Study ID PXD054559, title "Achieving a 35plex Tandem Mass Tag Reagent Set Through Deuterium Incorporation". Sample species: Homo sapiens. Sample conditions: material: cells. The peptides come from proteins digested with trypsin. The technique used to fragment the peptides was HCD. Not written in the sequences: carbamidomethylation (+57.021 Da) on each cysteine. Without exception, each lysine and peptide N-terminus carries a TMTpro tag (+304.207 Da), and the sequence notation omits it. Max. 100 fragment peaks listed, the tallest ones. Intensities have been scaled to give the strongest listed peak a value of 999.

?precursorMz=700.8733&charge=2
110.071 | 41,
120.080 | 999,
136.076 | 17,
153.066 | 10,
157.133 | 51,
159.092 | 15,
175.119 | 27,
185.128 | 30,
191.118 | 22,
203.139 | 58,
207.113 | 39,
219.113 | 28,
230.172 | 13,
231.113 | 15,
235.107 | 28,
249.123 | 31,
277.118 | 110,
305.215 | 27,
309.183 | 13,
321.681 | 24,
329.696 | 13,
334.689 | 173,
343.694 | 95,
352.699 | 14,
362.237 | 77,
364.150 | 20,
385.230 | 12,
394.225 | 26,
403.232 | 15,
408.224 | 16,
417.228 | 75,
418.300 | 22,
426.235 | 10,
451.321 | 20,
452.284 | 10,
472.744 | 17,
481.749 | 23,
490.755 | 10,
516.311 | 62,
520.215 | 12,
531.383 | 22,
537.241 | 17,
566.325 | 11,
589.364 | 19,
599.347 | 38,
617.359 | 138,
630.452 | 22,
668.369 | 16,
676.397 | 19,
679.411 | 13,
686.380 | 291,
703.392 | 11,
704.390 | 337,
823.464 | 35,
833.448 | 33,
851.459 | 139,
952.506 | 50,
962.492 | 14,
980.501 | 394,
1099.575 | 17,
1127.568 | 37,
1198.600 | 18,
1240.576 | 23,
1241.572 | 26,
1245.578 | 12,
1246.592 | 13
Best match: GPGTSFEFALA, probability 0.99
Modifications: only the fixed ones
Chemical formula: C59[13C]7H98N12[15N]2O19
Calculated monoisotopic mass: 1399.7308 Da
From protein: Parkinson disease protein 7 (PARK7, Q99497)
Residues: 157-167
Order not shown by the fragments: P2-G3, L10-A11
Marked peaks:
m/z 120.080: imm(F)
m/z 185.128: y2-H2O+
m/z 191.118: internal FA-CO
m/z 203.139: y2+
m/z 207.113: internal SF-CO
m/z 219.113: internal FA
m/z 235.107: internal SF
m/z 249.123: internal FE-CO
m/z 277.118: internal FE
m/z 305.215: tag ion
m/z 362.237: b1+
m/z 364.150: internal SFE
m/z 403.232: y4-H2O+
m/z 516.311: b3+
m/z 589.364: a4+
m/z 599.347: b4-H2O+
m/z 617.359: b4+
m/z 676.397: a5+
m/z 686.380: b5-H2O+
m/z 704.390: b5+
m/z 823.464: a6+
m/z 833.448: b6-H2O+
m/z 851.459: b6+
m/z 952.506: a7+
m/z 962.492: b7-H2O+
m/z 980.501: b7+
m/z 1099.575: a8+
m/z 1127.568: b8+
m/z 1198.600: b9+